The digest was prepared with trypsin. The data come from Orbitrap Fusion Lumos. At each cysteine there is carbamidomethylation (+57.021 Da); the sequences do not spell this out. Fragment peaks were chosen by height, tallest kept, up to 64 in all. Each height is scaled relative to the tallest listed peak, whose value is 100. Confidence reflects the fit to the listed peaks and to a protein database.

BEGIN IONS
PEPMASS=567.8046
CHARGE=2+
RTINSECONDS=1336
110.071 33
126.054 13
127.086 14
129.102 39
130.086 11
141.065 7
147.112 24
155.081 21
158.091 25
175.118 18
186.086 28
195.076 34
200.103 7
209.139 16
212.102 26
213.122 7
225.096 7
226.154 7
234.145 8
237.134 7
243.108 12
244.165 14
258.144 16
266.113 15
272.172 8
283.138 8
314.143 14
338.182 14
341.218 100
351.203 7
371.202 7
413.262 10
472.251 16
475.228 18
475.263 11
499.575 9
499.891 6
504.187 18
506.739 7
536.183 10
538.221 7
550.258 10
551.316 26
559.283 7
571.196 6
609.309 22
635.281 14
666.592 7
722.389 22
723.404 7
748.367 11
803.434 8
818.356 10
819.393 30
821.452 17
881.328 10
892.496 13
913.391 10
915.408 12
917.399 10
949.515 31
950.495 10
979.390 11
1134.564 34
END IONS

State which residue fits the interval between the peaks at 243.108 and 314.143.
Here the gap is 71.035, a match for alanine (A) with its residue mass of 71.037.

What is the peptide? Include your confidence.
NAGAVIHTHSK (0.99)

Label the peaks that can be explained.
imm H 110.071; y1-H2O 129.102; y1-NH3 130.086; y1 147.112; a2 158.091; b2 186.086; AGA internal 200.103; b3-H2O 225.096; y2 234.145; b3 243.108; b4 314.143; GAVI internal 341.218; y3 371.202; y4 472.251; y9^2 475.263; p-NH3^2 559.283; y5 609.309; y6 722.389; y7 821.452; y8 892.496; y9 949.515

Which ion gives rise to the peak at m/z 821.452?
That's y7 at m/z 821.452, in other words the last 7 residues (VIHTHSK), charge 1+.